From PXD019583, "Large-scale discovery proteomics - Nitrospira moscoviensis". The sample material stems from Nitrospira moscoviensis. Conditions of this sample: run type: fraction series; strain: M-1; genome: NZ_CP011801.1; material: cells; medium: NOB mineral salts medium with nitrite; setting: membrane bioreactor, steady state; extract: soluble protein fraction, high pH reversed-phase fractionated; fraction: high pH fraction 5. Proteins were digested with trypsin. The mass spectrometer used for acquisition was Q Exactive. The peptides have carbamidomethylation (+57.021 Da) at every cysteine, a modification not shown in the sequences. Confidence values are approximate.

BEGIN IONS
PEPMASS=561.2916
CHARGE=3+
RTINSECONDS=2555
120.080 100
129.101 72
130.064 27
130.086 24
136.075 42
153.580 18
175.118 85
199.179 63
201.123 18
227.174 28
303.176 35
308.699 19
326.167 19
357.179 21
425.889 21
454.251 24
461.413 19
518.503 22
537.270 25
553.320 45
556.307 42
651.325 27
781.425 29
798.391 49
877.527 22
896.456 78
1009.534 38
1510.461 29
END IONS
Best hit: KAEGVAVTQFNYAGAR
Assignment confidence: 90%
Elemental formula: C74H116N22O23
Error: -3.2 ppm
Matched intensity: 44%
Backbone bonds with an ion: 6 of 15
Species: Nitrospira moscoviensis
Observed mass: 1680.853 Da
Order taken from the database: K1-A6, V7-Q9, Y12-A13, G14-A15
Peak identities:
  120.080 immonium F
  175.118 y1
  798.391 y7
  556.307 b6
  136.075 immonium Y
  303.176 y3
  651.325 y6
  537.270 y5
  357.179 internal AEGV
  326.167 y6 2+
  201.123 internal VT
Another precursor seems to contribute: ILDDIVAHAR [z=2] - b2 227.174, y4 454.251, y5 553.320, y7 781.425, y8 896.456, y9 1009.534